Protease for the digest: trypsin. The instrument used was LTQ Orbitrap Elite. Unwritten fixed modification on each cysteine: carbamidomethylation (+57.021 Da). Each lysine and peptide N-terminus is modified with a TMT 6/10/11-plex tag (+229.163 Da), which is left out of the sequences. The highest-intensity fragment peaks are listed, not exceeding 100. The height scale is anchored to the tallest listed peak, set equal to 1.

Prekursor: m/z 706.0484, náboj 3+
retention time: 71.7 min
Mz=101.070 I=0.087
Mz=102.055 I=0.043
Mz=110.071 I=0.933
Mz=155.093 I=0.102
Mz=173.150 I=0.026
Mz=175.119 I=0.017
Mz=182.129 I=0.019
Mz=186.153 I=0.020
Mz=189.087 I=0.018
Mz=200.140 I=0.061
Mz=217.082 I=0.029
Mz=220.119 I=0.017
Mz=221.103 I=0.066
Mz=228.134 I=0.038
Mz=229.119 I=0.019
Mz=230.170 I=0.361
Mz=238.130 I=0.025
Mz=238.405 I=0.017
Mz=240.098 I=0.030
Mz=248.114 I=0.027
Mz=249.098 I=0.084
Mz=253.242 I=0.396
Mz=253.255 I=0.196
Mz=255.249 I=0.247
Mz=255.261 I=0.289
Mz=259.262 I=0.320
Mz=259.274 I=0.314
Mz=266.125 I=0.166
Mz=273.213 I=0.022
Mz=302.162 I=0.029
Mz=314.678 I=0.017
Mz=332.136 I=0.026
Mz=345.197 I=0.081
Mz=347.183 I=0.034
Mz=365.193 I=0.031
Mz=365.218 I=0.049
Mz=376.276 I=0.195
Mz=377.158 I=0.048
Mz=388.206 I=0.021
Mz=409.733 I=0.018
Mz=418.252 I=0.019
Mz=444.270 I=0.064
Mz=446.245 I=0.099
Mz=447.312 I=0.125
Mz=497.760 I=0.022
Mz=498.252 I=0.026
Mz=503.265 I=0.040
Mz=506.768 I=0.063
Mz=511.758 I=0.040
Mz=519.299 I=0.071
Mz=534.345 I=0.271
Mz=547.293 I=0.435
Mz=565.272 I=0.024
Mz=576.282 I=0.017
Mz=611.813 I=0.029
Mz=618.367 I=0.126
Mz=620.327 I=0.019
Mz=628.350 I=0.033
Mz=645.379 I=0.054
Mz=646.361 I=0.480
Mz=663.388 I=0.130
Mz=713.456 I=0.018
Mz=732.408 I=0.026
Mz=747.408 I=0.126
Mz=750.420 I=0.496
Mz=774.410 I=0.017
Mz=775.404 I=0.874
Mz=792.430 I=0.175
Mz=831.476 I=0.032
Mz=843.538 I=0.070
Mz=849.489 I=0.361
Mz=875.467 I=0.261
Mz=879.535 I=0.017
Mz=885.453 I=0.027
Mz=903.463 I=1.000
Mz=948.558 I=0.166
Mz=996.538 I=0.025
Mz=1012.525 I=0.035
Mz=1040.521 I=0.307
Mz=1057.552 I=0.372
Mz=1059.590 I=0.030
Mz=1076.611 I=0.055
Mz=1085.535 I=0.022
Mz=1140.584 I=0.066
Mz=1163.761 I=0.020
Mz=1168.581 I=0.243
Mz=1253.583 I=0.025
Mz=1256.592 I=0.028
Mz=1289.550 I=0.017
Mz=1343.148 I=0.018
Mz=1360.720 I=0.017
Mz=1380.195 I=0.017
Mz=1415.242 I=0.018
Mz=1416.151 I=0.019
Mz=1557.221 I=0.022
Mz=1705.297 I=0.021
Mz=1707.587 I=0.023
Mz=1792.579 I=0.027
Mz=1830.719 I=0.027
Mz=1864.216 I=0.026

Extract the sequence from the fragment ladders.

Neutral mass 2115.123 Da (precursor m/z 706.0484, 3+).

We read the y series from the C-terminus, starting from water plus a proton (19.018):
y1 376.276: +357.258 = K(+229.16)
y2 447.312: +71.036 = A
y3 534.345: +87.033 = S
y4 663.388: +129.043 = E
y5 750.420: +87.032 = S
y6 849.489: +99.069 = V
y7 948.558: +99.069 = V
y8 1076.611: +128.053 = Q
From the last y ion to the whole peptide (MH+): 1039.52 = a gap of unknown composition

Reading from the N-terminal end, the b series starts at a proton (1.007):
b1 345.197: +344.190 = D with the terminal +229.16
b2 446.245: +101.048 = T
b3 547.293: +101.048 = T
b4 646.361: +99.068 = V
b5 775.404: +129.043 = E
b6 903.463: +128.059 = Q
b7 1040.521: +137.058 = H
b8 1168.581: +128.060 = Q

Matched to DTTVEQHQVVSESAK, 2115.121 Da calc.

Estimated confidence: 99%
Annotation: imm(Q) 101.070; imm(E) 102.055; imm(H) 110.071; internal-SE-CO 189.087; internal-QV-CO 200.140; internal-SE 217.082; internal-QV 228.134; internal-VE 229.119; tag ion 230.170; internal-QH-CO 238.130; internal-QH 266.125; b1 345.197; internal-HQV 365.193; y1 376.276; a2 418.252; b2 446.245; y2 447.312; b7-H2O++ 511.758; a3 519.299; y3 534.345; b3 547.293; b8-NH3++ 576.282; a4 618.367; b4-H2O 628.350; y4-H2O 645.379; b4 646.361; y4 663.388; y5-H2O 732.408; a5 747.408; y5 750.420; b5 775.404; y6-H2O 831.476; y6 849.489; a6 875.467; b6-H2O 885.453; b6 903.463; y7 948.558; a7 1012.525; b7 1040.521; y8-NH3 1059.590; y8 1076.611; a8 1140.584; b8 1168.581